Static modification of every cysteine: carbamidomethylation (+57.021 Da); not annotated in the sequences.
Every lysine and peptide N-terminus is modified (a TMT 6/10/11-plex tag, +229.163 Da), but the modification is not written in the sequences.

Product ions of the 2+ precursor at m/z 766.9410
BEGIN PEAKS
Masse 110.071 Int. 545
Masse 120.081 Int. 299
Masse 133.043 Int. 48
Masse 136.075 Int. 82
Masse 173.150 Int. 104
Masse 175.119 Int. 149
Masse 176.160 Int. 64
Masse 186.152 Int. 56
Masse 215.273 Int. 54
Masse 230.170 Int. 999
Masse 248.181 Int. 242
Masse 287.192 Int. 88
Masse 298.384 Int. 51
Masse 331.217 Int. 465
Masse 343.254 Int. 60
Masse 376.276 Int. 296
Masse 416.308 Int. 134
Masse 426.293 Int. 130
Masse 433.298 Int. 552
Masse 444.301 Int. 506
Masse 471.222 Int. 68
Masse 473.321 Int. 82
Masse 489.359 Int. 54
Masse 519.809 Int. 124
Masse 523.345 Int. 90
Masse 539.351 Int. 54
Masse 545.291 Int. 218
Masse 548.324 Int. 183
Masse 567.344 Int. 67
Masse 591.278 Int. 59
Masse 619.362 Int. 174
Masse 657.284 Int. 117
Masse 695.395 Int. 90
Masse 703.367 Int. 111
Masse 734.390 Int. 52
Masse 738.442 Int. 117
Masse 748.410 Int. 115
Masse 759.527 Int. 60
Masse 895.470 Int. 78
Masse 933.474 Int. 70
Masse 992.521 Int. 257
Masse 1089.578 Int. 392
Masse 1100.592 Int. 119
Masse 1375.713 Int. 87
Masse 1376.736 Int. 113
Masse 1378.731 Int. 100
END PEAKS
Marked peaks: y1 at 376.28; y2 at 433.30; y3 at 548.32; y4 at 619.36; y5 at 748.41; y6 at 895.47; y7 at 992.52; y8 at 1089.58; y8^2+ at 545.29; b1 at 331.22; b2 at 444.30; b8 at 1100.59; b2-H2O at 426.29; b3-H2O at 523.35; a2 at 416.31; internal-PPFE at 471.22; internal-PPFEAN[Deamidated] at 657.28; F immonium at 120.08; tag ion at 230.17
Best candidate: TLPPFEAN[Deamidated]GK
Conf.: confident, 99%
Molecular formula: C65[13C]8H115N13[15N]2O20
Theoretical neutral mass: 1531.8652 Da
Bonds covered: 9 of 9
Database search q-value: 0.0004
Source protein: Interleukin-6 receptor subunit beta (IL6ST, P40189)
Location: 353-362
Organism: Homo sapiens
Order not shown by the fragments: none

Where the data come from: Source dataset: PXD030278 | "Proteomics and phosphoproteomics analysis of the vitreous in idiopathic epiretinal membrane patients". organism=Homo sapiens. The study characterizes the vitreous proteome and phosphoproteome of patients with idiopathic epiretinal membrane, compared with patients with idiopathic macular hole as controls, to find fibrosis-related biomarkers and therapeutic targets. Samples were TMT-labelled and pooled, with parallel reaction monitoring used for verification. Experimental condition: material: vitreous humor. The peptides result from digestion with trypsin. MS/MS on Orbitrap Exploris 480, fragmentation by HCD.